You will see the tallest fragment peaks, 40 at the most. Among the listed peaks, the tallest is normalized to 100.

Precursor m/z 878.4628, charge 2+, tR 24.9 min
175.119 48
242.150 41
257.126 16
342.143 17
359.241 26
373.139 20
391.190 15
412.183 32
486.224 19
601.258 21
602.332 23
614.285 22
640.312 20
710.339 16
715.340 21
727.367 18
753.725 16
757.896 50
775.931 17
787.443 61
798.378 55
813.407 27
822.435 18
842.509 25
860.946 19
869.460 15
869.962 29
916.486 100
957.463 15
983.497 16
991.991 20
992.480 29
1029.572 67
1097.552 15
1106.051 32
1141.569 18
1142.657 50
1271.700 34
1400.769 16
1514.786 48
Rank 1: LQNEELIEGKQDALR (0.99)
Modified residues: none
Chemical formula: C74H126N22O27
Theoretical neutral mass: 1754.9163 Da
Mass error: -3.0 ppm
Share of listed intensity explained: 63%
Neutral mass: 1754.911 Da
Stretches of unproven order: L1-Q2, N3-E4, G9-K10, Q11-D12, A13-L14
Assignments: 175.119: y1+; 359.241: y3+; 602.332: y5+; 787.443: y7+; 916.486: y8+; 1029.572: y9+; 1142.657: y10+; 1271.700: y11+; 1514.786: y13+; 757.896: y13++; 242.150: b2+; 614.285: b5+; 727.367: b6+; 813.407: y14-NH3++; 710.339: b6-NH3+; 822.435: b7-H2O+; 869.460: prec-H2O++; 869.962: prec-NH3++; 373.139: int NEE; 486.224: int NEEL

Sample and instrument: The peptides come from proteins digested with trypsin. Fragmentation: HCD; instrument: LTQ Orbitrap Elite.